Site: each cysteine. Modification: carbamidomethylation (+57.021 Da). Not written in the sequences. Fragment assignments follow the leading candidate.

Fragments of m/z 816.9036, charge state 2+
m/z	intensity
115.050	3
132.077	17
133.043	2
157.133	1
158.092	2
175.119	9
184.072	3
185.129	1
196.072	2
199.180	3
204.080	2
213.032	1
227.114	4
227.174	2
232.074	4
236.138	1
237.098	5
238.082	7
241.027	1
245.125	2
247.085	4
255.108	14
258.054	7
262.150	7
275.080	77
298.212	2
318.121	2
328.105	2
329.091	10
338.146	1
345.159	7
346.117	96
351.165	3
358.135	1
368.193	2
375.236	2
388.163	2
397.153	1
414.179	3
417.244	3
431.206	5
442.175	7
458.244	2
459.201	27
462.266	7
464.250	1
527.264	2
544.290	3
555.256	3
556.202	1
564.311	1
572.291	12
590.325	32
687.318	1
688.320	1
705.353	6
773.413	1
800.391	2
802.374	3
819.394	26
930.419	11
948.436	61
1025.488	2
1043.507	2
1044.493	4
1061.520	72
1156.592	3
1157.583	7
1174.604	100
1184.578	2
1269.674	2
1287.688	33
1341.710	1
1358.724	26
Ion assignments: y10 (1174.604), b3 (346.117), b2 (275.080), y9 (1061.520), y8 (948.436), y11 (1287.688), y5 (590.325), b4 (459.201), y7 (819.394), y12 (1358.724), b5 (572.291), y8-H2O (930.419), b3-NH3 (329.091), y1 (175.119), y2 (262.150), b2-NH3 (258.054), y4 (462.266), internal CAI (345.159), b4-NH3 (442.175), y10-NH3 (1157.583), y6 (705.353), a4 (431.206), internal CA (232.074), y9-NH3 (1044.493), a2 (247.085), y10-H2O (1156.592), internal IL-CO (199.180), b5-NH3 (555.256), y7-NH3 (802.374), a5 (544.290), internal IL (227.174), y1-NH3 (158.092), internal AIL (298.212), b3-H2O (328.105), y3 (375.236), y11-H2O (1269.674), Imm-C(cam) (133.043), a3 (318.121), internal CAIL (458.244), y2-NH3 (245.125), y9-H2O (1043.507), internal CA-CO (204.080), internal AI (185.129), y6-NH3 (688.320), internal NDQ (358.135), internal AI-CO (157.133), y12-NH3 (1341.710)
Best candidate: NCAILIENDQSISR [99%]
Mods: only the fixed ones
Molecular formula: C66H113N21O25S
Calculated mass: 1631.7937 Da
Intensity explained: 89%
Bonds covered: 12 of 13
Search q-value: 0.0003

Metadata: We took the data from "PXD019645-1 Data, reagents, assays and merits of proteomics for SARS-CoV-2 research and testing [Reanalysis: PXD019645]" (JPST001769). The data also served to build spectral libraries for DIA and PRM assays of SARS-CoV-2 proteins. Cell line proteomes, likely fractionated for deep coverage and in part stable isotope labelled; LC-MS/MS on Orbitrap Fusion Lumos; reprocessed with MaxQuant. Protease: trypsin. Acquisition instrument: Orbitrap Fusion Lumos.